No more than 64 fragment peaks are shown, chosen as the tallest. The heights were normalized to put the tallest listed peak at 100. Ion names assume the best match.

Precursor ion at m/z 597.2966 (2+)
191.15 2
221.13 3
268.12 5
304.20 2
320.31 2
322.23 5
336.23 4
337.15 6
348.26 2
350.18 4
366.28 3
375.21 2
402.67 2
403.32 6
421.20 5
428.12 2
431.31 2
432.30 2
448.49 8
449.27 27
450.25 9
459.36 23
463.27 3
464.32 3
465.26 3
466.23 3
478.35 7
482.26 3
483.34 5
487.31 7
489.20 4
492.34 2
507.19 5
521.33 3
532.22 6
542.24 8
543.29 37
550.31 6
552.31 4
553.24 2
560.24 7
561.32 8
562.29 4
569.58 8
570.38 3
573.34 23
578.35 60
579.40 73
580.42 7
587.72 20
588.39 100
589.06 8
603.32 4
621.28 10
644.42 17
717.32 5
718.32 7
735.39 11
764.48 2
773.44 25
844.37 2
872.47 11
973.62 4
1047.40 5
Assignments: b2 = 221.13; b3-18 = 304.20; b3 = 322.23; b4-18 = 403.32; b4 = 421.20; y4 = 459.36; y9^2 = 487.31; b5-18 = 532.22; b5 = 550.31; y5 = 573.34; precursor-18^2 = 588.39; b6-18 = 603.32; b6 = 621.28; y6 = 644.42; b7-18 = 717.32; b7-17 = 718.32; b7 = 735.39; y7 = 773.44; y8 = 872.47; y9 = 973.62
Rank 1: GYTVEANPNTK (prob. 90%)
Mods: none
Elemental formula: C51H80N14O19
Precursor error: +5.2 ppm
Share of listed intensity explained: 42%
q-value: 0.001
Protein: Translation initiation factor IF-2 (infB, Q8A2A1)
Species: Bacteroides thetaiotaomicron
Precursor neutral mass: 1192.579 Da
Stretches of unproven order: G1-Y2, P8-K11

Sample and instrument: The sample material stems from Bacteroides thetaiotaomicron. Conditions of this sample: strain: 3731. The digest was prepared with trypsin. Tandem mass spectra were obtained on LTQ Orbitrap Classic. Expect fragment mass errors of up to 0.5 m/z.